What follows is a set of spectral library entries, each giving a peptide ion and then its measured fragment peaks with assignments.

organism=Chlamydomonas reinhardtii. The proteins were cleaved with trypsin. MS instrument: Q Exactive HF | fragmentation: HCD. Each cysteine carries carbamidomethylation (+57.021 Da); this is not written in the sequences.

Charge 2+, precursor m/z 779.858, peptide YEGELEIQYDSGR
110.071 12
112.087 9 immonium R-NH3
115.086 5
116.071 8
119.048 6
120.081 13
129.102 14
130.087 5
136.065 6
136.076 100 immonium Y
147.112 9
158.092 14 y1-NH3+
169.061 4 EG-H2O internal
175.119 48 y1+
187.071 7 EG internal
197.128 7
202.085 8
226.118 6
233.127 5
242.150 7 IQ internal
243.133 9 EL internal
257.123 5
261.123 8
265.118 30 a2+
276.134 6
293.112 13 b2+
312.135 7
319.172 37 y3+
322.141 5 a3+
332.160 5
349.170 5
350.133 15 b3+
379.159 6
429.193 5
561.259 6
597.256 5 y5+
631.297 5
716.354 17
725.322 9 y6+
762.381 19
763.366 17
838.398 12 y7+
967.452 7 y8+
1266.597 8 y11+
1267.583 9
Estimated probability: 99%

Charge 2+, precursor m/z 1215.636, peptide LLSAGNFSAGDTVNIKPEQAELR
168.065 13
175.119 38 y1+
186.077 10
199.181 24 a2+
204.087 15
216.096 9
227.176 19 b2+
241.838 8
254.150 10
288.204 27 y2+
298.345 11
317.169 10
408.188 13
410.969 9
539.283 12 b6-NH3+
616.339 15 y5+
758.369 10
773.383 11 b8-NH3+
825.403 9 y7-NH3+
842.437 100 y7+
940.559 12
951.450 10
970.533 43 y8+
1179.591 11
1180.631 11 y10-NH3+
1197.658 23 y10+
1198.678 10
1296.712 13
1397.779 17 y12+
1552.790 11 y14-NH3+
1569.825 24 y14+
1640.879 19 y15+
1727.906 33 y16+
1728.866 16
1874.972 18 y17+
Estimated probability: 99%